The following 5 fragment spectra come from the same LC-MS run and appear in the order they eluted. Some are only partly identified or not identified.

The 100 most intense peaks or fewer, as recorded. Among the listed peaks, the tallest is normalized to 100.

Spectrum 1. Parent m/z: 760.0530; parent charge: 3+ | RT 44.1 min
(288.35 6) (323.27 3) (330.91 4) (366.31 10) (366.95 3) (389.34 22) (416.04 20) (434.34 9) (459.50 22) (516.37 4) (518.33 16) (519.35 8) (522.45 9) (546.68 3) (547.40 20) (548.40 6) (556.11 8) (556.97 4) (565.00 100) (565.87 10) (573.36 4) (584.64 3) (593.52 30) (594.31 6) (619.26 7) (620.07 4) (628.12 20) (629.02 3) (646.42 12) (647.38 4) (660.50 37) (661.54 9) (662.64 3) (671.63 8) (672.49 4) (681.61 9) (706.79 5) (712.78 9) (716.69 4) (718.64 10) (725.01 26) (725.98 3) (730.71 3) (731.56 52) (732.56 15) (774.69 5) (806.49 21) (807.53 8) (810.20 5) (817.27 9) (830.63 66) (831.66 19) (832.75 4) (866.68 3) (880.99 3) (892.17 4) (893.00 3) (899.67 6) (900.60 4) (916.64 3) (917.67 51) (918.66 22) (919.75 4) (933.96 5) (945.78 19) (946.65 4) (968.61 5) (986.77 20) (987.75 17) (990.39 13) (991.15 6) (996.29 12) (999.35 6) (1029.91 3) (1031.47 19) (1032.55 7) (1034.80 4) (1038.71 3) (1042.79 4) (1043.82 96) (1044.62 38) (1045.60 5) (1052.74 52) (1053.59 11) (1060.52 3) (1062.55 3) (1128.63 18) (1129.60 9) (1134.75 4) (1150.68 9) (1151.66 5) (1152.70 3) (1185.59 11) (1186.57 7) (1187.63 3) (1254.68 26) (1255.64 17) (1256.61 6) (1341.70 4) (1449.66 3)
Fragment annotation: no assignments
Best match: unknown

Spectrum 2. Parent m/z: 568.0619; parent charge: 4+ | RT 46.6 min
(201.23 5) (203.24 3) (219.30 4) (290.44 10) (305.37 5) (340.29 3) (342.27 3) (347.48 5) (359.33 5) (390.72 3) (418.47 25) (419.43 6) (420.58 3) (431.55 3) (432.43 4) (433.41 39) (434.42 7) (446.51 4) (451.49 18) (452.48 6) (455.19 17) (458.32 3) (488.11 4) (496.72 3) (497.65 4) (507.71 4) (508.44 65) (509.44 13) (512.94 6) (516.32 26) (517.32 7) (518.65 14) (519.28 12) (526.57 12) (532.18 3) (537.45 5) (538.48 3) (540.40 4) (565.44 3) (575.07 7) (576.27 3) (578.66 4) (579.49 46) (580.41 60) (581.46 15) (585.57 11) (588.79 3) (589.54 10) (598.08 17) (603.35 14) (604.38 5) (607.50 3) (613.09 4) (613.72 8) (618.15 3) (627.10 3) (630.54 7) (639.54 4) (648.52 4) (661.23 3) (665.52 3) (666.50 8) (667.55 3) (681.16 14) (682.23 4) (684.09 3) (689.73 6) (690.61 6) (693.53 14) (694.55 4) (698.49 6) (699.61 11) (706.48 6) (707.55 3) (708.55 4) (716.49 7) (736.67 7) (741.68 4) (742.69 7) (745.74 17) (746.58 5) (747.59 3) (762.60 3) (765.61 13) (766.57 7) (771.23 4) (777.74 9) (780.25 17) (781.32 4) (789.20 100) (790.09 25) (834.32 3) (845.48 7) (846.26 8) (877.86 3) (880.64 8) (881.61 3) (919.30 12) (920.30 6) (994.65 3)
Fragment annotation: y4 516.32, y5 +S 603.35, y6 +L 716.49, y9++ +T[-18.0106]EK[+304.2054] 681.16, y10++ +E 745.74, y11++ +S 789.20, y11+++ 526.57, y12++ +L 845.48, y13++ +F 919.30, b1 +[+304.2054]-Q 433.41, b2 +F 580.41, b3 +L 693.53, b8++ 777.74, a3 665.52, b1 M+1 434.42, y4 M+1 517.32, b2 M+1 581.46, y5 M+1 604.38, b3 M+1 694.55
Best match: [+304.2054]-QFLSET[-18.0106]EK[+304.2054]LSPEDR, 0.65; or [+304.2054]-QFLSETE[-18.0106]K[+304.2054]LSPEDR, 0.15; or [+304.2054]-QFLSE[-18.0106]TEK[+304.2054]LSPEDR, 0.10
Too few site-determining ions to place the modification firmly.

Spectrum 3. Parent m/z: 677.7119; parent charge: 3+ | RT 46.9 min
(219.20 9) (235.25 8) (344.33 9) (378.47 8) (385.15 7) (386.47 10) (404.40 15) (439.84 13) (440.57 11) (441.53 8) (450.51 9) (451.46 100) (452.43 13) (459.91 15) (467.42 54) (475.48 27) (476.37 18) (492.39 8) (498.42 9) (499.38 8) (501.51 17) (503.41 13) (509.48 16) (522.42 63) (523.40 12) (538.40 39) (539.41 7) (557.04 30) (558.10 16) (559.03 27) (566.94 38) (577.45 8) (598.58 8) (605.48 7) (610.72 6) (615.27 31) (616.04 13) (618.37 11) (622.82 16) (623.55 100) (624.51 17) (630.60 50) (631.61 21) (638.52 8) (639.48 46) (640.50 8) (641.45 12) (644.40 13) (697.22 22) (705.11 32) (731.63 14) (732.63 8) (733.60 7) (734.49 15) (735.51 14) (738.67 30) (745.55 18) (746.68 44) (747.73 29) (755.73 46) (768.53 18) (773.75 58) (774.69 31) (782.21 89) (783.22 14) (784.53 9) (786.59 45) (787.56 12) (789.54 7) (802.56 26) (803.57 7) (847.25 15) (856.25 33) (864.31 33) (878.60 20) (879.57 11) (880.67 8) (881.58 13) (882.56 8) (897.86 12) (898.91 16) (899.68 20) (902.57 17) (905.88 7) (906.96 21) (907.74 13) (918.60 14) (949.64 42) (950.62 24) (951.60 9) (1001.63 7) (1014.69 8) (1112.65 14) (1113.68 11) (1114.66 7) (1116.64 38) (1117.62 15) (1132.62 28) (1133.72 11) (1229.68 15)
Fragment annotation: y1 +K[+304.2054] 451.46, y2 +A 522.42, y3 +T 623.55, y4 +Y 786.59, y5 +L 899.68, y5++ 450.51, y6 +D 1014.69, b5 789.54, b6 +E 918.60, b6++ 459.91, b7++ +V 509.48, b8 +D 1132.62, b8++ 566.94, b10++ +LY 705.11, b11++ +T 755.73, y3-H2O 605.48, y4-H2O 768.53, b11-H2O++ 746.68, b12-H2O++ 782.21, y1 M+1 452.43, y2 M+1 523.40, y3 M+1 624.51, y4 M+1 787.56, b8 M+1 1133.72
Best match: [+304.2054]-GNP[+15.9949]TVEVDLYTAK[+304.2054], 0.65; or another sequence or form, 0.35

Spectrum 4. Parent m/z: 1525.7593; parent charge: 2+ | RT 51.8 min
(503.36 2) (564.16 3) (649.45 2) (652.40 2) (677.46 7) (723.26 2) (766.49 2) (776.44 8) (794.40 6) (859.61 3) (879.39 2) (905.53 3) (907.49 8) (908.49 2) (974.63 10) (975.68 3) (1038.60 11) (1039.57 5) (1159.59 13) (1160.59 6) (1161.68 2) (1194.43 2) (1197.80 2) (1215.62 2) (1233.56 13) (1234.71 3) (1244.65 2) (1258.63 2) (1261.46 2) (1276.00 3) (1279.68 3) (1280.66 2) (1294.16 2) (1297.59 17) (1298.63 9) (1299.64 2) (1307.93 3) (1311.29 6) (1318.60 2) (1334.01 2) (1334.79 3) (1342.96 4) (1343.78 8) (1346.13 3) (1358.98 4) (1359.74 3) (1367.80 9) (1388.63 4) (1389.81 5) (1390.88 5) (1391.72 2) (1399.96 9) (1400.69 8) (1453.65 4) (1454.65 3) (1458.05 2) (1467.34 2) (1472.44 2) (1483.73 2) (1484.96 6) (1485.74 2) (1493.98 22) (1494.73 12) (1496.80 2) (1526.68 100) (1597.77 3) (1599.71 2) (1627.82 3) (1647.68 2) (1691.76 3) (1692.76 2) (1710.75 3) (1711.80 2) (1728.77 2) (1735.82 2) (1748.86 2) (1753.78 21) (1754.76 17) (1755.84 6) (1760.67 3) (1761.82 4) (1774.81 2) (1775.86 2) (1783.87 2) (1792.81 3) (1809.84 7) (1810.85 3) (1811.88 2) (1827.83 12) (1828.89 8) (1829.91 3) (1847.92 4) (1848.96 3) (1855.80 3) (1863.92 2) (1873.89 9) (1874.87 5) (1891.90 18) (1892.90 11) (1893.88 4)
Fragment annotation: y10 1159.59, y11 +V 1258.63, y13 +HT 1496.80, y14 +T 1597.77, y16 +GV 1753.78, b3 +[+304.2054]-TTG 564.16, b4 +I 677.46, b5 +V 776.44, b7 +M[+15.9949]D 1038.60, b10 +SGD 1297.59, b12 +GV 1453.65, b14 +TH 1691.76, b15 +T 1792.81, b16 +V 1891.90, b24++ 1399.96, y16-H2O 1735.82, b6-H2O 905.53, b10-H2O 1279.68, b15-H2O 1774.81, b16-H2O 1873.89, b23-H2O++ 1334.01, a4 649.45, a16 1863.92, b7 M+1 1039.57, y10 M+1 1160.59, b10-H2O M+1 1280.66, b10 M+1 1298.63, b12 M+1 1454.65, b14 M+1 1692.76, y16 M+1 1754.76, b16-H2O M+1 1874.87, b16 M+1 1892.90
Best match: [+304.2054]-TTGIVM[+15.9949]DSGDGVTHTVPIYEGYALPH, 0.99
Intensity explained: 36%; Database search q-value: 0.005; Peptide ends: one end was not made by the enzyme

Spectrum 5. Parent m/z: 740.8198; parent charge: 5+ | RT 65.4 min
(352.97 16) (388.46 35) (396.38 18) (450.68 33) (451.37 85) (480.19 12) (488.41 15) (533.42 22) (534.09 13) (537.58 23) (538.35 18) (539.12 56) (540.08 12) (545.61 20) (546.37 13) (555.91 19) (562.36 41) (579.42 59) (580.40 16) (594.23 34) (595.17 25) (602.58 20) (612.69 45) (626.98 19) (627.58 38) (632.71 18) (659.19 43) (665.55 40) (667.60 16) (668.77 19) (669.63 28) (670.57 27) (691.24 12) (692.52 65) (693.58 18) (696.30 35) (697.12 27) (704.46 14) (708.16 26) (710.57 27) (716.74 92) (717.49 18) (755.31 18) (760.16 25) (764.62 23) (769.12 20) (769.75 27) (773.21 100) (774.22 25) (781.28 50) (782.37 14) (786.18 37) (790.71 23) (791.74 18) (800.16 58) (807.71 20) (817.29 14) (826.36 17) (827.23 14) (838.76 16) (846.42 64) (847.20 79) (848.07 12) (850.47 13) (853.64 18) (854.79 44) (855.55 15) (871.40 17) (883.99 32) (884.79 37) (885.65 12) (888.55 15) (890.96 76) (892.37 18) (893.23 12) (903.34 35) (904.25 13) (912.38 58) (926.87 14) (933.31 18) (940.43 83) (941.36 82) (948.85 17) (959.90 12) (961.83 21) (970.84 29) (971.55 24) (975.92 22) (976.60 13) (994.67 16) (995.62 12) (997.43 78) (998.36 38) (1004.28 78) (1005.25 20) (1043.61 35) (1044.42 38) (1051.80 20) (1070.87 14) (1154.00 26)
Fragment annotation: no assignments
Best match: none found

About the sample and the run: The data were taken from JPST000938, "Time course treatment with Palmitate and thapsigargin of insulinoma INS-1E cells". The sample under study is from Rattus rattus. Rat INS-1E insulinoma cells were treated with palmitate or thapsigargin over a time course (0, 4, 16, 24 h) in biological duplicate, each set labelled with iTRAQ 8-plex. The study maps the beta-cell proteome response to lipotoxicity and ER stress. Experimental condition: material: INS-1E insulinoma cells; strain: INS-1E. Proteins were cut into peptides with trypsin. MS instrument: LTQ Orbitrap Velos | fragmentation: CID. Fragments were measured at unit resolution, so match them within 0.5 m/z.